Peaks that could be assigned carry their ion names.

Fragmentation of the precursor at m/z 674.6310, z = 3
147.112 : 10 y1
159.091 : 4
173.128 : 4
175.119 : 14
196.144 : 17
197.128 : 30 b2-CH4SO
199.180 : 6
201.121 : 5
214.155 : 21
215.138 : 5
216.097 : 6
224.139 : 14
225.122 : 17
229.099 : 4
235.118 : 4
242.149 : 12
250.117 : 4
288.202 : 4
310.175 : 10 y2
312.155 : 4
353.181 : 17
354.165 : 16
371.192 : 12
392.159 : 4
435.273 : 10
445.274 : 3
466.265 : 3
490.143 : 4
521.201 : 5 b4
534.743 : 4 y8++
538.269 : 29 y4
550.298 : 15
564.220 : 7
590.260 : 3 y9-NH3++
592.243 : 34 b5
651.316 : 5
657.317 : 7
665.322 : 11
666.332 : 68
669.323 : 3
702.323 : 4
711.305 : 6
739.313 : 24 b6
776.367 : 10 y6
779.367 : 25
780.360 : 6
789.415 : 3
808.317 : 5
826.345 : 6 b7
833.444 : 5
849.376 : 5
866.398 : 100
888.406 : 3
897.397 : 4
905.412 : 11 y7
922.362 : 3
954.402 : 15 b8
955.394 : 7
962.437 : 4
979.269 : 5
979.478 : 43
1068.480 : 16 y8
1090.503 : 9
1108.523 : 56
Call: M(ox)LD(-h2o)YAFSQYETHPMYK (prob. 0.85)
Elemental formula: C93H128N20O27S2
Error: +0.6 ppm
Share of listed intensity explained: 25%
Cleavages seen: 10 of 15
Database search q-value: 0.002
Organism: Bacillus atrophaeus
Precursor neutral mass: 2020.871 Da
Stretches of unproven order: M1-Y4, T11-H12, P13-M14

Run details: The biological material was derived from Bacillus atrophaeus ATCC 9372. Experimental condition: strain: ATCC 9372; material: spores; extract: SDS-PAGE single band, trypsin digest. Proteolytic enzyme: trypsin. Data acquired on Q Exactive HF.